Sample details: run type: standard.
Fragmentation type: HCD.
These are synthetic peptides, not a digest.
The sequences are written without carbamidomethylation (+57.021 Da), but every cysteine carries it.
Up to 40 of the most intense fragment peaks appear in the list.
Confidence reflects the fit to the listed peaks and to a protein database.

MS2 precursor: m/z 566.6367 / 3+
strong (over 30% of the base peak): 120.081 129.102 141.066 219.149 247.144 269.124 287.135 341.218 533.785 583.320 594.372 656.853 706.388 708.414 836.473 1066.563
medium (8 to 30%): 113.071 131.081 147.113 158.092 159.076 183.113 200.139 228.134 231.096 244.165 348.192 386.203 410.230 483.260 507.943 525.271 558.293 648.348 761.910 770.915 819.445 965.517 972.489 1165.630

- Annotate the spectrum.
  120.081 is imm. F | 129.102 is y1-H2O | 131.081 is a2 | 141.066 is b2-H2O | 147.113 is y1 | 159.076 is b2 | 200.139 is internal QV-CO | 219.149 is internal VF-CO | 228.134 is internal QV | 231.096 is internal TE | 244.165 is y2 | 247.144 is internal VF | 269.124 is b3-H2O | 287.135 is b3 | 341.218 is y3 | 348.192 is internal FVT | 386.203 is b4 | 410.230 is y7-NH3^2 | 483.260 is y8^2 | 525.271 is y9-NH3^2 | 533.785 is y9^2 | 583.320 is y10^2 | 594.372 is y5 | 656.853 is y11^2 | 706.388 is y12^2 | 708.414 is y6 | 761.910 is y13-NH3^2 | 819.445 is y7-NH3 | 836.473 is y7 | 965.517 is y8 | 1066.563 is y9 | 1165.630 is y10

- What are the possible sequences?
  GTQVFVTEQNPRPPK - firm, 99%

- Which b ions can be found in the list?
  b2, b3 and b4.

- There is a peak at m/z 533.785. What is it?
  Ion y9^2 is the peak at m/z 533.785: the last 9 residues (TEQNPRPPK), charge 2+.

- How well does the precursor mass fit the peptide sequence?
  Computed m/z 566.6372, giving -0.8 ppm error.

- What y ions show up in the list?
  y1, y2, y3, y5, y6, y7, y8, y9, y10, y11 and y12.